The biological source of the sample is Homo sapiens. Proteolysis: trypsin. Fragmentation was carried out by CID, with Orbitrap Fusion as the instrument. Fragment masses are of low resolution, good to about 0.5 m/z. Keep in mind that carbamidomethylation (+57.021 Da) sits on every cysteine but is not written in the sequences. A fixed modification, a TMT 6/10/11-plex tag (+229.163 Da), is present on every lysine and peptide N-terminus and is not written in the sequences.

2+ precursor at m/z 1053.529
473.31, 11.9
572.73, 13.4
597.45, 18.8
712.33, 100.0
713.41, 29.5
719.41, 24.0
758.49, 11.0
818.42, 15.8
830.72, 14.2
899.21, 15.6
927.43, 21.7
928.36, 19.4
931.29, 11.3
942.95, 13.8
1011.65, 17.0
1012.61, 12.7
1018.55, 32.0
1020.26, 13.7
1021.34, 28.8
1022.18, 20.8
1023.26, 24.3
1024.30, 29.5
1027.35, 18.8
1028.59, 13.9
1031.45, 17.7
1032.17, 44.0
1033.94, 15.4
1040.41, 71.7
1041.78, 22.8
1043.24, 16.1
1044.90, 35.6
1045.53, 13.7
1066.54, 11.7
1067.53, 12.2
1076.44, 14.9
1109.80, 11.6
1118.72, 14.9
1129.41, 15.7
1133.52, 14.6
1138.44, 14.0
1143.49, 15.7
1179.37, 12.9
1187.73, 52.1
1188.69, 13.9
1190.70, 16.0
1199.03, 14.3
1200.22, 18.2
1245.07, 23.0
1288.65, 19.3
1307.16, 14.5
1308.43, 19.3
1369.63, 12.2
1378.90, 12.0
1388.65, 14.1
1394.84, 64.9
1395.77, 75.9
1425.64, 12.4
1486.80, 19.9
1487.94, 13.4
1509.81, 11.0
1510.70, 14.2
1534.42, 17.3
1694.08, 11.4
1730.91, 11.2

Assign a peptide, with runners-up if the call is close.
FGYDTNLFTVVQGEMR, confident, 99%

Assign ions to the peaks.
719.41 is y6; 818.42 is y7; 1066.54 is y9; 1394.84 is y12; 1509.81 is y13; 597.45 is b3; 712.33 is b4; 927.43 is b6; 1040.41 is b7; 1187.73 is b8; 1288.65 is b9; 1486.80 is b11; 1369.63 is b10-H2O; 1044.90 is p-H2O++; 713.41 is b4 iso1; 1188.69 is b8 iso1; 1487.94 is b11 iso1

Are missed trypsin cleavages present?
None were missed.